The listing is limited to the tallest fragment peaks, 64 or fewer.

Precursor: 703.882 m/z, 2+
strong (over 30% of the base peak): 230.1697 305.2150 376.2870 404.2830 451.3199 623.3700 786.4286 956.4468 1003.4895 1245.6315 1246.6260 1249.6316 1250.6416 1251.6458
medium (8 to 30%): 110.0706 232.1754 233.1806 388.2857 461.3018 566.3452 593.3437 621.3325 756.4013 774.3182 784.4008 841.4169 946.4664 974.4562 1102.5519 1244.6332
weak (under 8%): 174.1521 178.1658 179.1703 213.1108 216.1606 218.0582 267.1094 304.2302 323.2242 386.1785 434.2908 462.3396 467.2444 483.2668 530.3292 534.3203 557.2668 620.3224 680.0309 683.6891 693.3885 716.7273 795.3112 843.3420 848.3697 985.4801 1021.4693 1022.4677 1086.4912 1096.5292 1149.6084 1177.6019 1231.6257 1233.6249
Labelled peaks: 451.3199 is y1; 305.2150 is cleaved tag; 404.2830 is b1; 1003.4895 is y6; 956.4468 is b6; 376.2870 is a1; 623.3700 is y3; 786.4286 is y4; 621.3325 is b3; 756.4013 is a4; 593.3437 is a3; 841.4169 is b5; 461.3018 is b2; 566.3452 is y2; 784.4008 is b4; 946.4664 is y5; 985.4801 is y6-18; 218.0582 is internal GC[Carbamidomethyl]; 434.2908 is y1-17
Potential peptides:
  [TMTpro]-VGC[Carbamidomethyl]YGDK[TMTpro] (prob. 99%)
PTMs: a TMTpro tag on the N-terminus, carbamidomethylation on C3 and a TMTpro tag on K7 | Theoretical neutral mass: 1405.7521 Da | Organism: Homo sapiens | Observed mass: 1405.749 Da

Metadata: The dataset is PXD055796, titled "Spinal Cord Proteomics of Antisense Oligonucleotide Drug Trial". The origin of the sample is Homo sapiens. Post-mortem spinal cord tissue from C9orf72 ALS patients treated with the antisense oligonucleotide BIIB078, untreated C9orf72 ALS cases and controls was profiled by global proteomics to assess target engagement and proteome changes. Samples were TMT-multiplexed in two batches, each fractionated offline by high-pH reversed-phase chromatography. Conditions of this sample: run type: fraction series; material: spinal cord tissue; extract: high-pH reversed-phase peptide fraction; fraction: 86. The protease here was trypsin. Acquisition details: instrument Orbitrap Astral, fragmentation HCD.